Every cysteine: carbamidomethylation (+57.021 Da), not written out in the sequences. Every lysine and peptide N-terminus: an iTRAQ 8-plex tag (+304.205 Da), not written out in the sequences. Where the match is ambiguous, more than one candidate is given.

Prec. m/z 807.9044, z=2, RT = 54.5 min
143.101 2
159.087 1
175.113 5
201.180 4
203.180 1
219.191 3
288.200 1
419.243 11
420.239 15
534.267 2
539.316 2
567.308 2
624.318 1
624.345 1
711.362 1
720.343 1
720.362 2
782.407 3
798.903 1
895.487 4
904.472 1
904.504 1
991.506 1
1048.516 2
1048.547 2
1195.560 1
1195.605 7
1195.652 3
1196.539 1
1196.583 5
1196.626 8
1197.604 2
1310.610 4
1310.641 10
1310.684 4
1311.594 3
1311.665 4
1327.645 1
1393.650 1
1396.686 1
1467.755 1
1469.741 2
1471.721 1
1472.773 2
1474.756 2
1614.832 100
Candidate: DFGSALWDMIR
ID confidence: 0.99
Mods: only the fixed ones
Formula: C66[13C]7H111N18[15N]O20S
Calculated mass: 1613.8179 Da
Precursor neutral mass: 1613.794 Da
Order not shown by the fragments: I10-R11
Ion assignments:
143.101 2 n/a
159.087 1 n/a
175.113 5 n/a
201.180 4 n/a
203.180 1 n/a
219.191 3 n/a
288.200 1 y2
419.243 11 y3
420.239 15 b1
534.267 2 y4
539.316 2 a2
567.308 2 b2
624.318 1 b3
624.345 1 n/a
711.362 1 b4
720.343 1 y5
720.362 2 n/a
782.407 3 b5
798.903 1 parent-H2O^2
895.487 4 b6
904.472 1 y7
904.504 1 n/a
991.506 1 y8
1048.516 2 y9
1048.547 2 n/a
1195.560 1 n/a
1195.605 7 y10
1195.652 3 n/a
1196.539 1 n/a
1196.583 5 b8
1196.626 8 n/a
1197.604 2 n/a
1310.610 4 n/a
1310.641 10 n/a
1310.684 4 n/a
1311.594 3 n/a
1311.665 4 n/a
1327.645 1 b9
1393.650 1 n/a
1396.686 1 n/a
1467.755 1 n/a
1469.741 2 n/a
1471.721 1 n/a
1472.773 2 n/a
1474.756 2 n/a
1614.832 100 parent

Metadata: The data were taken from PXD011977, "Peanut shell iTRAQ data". The analysed material came from Arachis hypogaea. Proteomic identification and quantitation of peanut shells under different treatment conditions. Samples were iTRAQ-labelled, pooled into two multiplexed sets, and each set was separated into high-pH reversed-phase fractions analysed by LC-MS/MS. Sample details: run type: fraction series; material: shell; extract: high-pH reversed-phase peptide fraction; itraq channels: mixed treatment conditions. Proteolysis: trypsin. The mass spectrometer was TripleTOF 5600.